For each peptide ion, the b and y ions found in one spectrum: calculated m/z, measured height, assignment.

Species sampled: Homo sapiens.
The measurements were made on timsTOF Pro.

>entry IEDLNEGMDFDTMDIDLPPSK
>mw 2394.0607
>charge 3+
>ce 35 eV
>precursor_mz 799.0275
243.134 44 = b2
358.161 32 = b3
428.250 56 = y4
471.245 30 = b4
541.334 35 = y5
585.288 41 = b5
656.361 47 = y6
689.832 100 = y12²⁺
714.330 26 = b6
769.445 22 = y7
771.352 31 = b7
884.472 24 = y8
1015.513 5 = y9
1017.419 18 = b9
1116.561 33 = y10
1231.588 36 = y11

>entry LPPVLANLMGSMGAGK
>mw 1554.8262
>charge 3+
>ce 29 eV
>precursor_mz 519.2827
332.193 100 = y4
407.265 82 = b4
550.265 67 = y6
607.287 80 = y7
705.429 59 = b7
738.327 49 = y8

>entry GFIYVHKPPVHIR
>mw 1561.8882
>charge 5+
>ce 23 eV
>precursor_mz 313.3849
288.203 100 = y2
425.262 50 = y3
524.330 81 = y4
621.383 51 = y5
718.436 76 = y6

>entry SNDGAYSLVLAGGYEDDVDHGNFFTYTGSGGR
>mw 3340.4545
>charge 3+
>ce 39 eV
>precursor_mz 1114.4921
267.635 9 = y6²⁺
317.109 94 = b3
433.215 58 = y5
445.168 57 = b5
534.263 100 = y6
608.231 50 = b6
695.263 61 = b7
758.334 62 = y14²⁺
798.374 81 = y8
807.868 91 = y15²⁺
808.347 55 = b8
907.416 45 = b9
1020.500 25 = b10
1091.537 20 = b11
1092.511 38 = y10
1097.459 76 = y20²⁺
1125.970 62 = y21²⁺
1161.488 37 = y22²⁺
1205.580 68 = b13
1218.030 60 = y23²⁺
1263.575 46 = y12
1367.623 83 = y26²⁺
1449.154 44 = y27²⁺

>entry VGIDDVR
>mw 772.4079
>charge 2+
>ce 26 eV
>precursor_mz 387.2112
274.187 29 = y2
389.214 54 = y3
500.235 29 = b5
504.241 45 = y4
617.325 45 = y5
674.347 100 = y6

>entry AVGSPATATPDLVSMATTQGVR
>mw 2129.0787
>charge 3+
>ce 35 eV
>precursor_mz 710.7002
331.209 54 = y3
412.219 46 = b5
459.267 39 = y4
525.274 43 = y10²⁺
560.315 33 = y5
584.304 43 = b7
655.341 29 = b8
661.363 100 = y6
732.400 98 = y7
738.380 63 = y14²⁺
756.389 45 = b9
853.441 85 = b10
863.440 54 = y8
950.472 68 = y9
968.468 10 = b11
1081.552 37 = b12
1162.625 19 = y11
1267.653 26 = b14

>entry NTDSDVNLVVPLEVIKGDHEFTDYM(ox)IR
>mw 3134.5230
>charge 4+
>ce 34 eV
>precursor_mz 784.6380
288.203 48 = y2
331.125 79 = b3
418.157 43 = b4
533.184 87 = b5
598.302 20 = y4
614.277 66 = y9²⁺
632.252 39 = b6
700.301 54 = y11²⁺
713.329 40 = y5
746.295 71 = b7
764.348 44 = y12²⁺
814.376 73 = y6
820.891 81 = y13²⁺
859.379 8 = b8
870.425 70 = y14²⁺
897.486 32 = b17²⁺
934.946 70 = y15²⁺
958.448 59 = b9
961.445 67 = y7
991.488 81 = y16²⁺
1040.014 80 = y17²⁺
1057.516 39 = b10
1089.549 49 = y18²⁺
1090.487 56 = y8
1139.083 100 = y19²⁺
1195.625 60 = y20²⁺

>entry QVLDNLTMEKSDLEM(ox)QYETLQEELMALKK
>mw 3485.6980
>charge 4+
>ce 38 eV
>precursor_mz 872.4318
275.208 29 = y2
341.218 45 = b3
388.292 60 = y3
456.245 65 = b4
459.329 71 = y4
545.302 78 = y9²⁺
590.369 71 = y5
652.368 96 = y11²⁺
683.372 49 = b6
703.453 40 = y6
784.420 40 = b7
798.421 51 = y13²⁺
808.895 26 = b14²⁺
832.496 76 = y7
862.450 65 = y14²⁺
882.413 61 = b15²⁺
935.968 53 = y15²⁺
961.539 43 = y8
1000.489 76 = y16²⁺
1044.503 100 = b9
1057.031 40 = y17²⁺
1089.597 44 = y9
1092.495 29 = b18²⁺
1158.061 75 = y19²⁺
1202.681 29 = y10

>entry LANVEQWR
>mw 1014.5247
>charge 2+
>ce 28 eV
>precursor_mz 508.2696
299.171 52 = b3
361.198 100 = y2
489.257 31 = y3
618.299 71 = y4
717.368 57 = y5
831.411 28 = y6
902.448 55 = y7

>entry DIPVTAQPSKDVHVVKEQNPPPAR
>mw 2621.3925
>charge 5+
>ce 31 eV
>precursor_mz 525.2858
326.171 35 = b3
326.182 60 = y6²⁺
343.209 58 = y3
440.262 100 = y4
537.314 61 = y5
626.333 10 = b12²⁺
651.357 47 = y6
779.416 38 = y7
857.978 67 = b16²⁺
1036.553 33 = y9

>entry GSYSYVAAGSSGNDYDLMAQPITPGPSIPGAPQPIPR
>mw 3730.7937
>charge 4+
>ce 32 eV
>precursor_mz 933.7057
354.214 43 = y6²⁺
389.732 32 = y7²⁺
466.769 100 = y9²⁺
482.309 29 = y4
523.311 36 = y10²⁺
558.219 21 = b5
610.367 24 = y5
657.288 36 = b6
692.391 36 = y14²⁺
707.420 39 = y6
728.325 34 = b7
742.915 30 = y15²⁺
799.362 34 = b8
847.983 36 = y17²⁺
912.012 26 = y18²⁺
932.531 34 = y9
943.416 30 = b10
947.531 39 = y19²⁺
1030.448 23 = b11

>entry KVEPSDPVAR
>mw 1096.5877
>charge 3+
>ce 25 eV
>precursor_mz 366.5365
246.156 100 = y2
345.224 48 = y3
357.213 66 = b3
442.277 59 = y4
485.254 69 = y9²⁺
541.298 14 = b5
656.325 30 = b6

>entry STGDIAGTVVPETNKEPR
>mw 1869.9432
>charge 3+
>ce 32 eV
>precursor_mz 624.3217
272.172 43 = y2
361.135 33 = b4
401.214 19 = y3
437.225 11 = y7²⁺
474.219 32 = b5
485.751 27 = y8²⁺
529.309 32 = y4
535.285 16 = y9²⁺
545.257 21 = b6
602.278 15 = b7
635.344 24 = y11²⁺
643.352 14 = y5
663.854 29 = y12²⁺
699.373 41 = y13²⁺
703.326 14 = b8
744.400 29 = y6
755.915 30 = y14²⁺
800.397 18 = b16²⁺
813.428 20 = y15²⁺
841.939 39 = y16²⁺
873.442 10 = y7
892.463 31 = y17²⁺
970.495 100 = y8
1069.564 21 = y9
1127.558 21 = b12
1168.632 10 = y10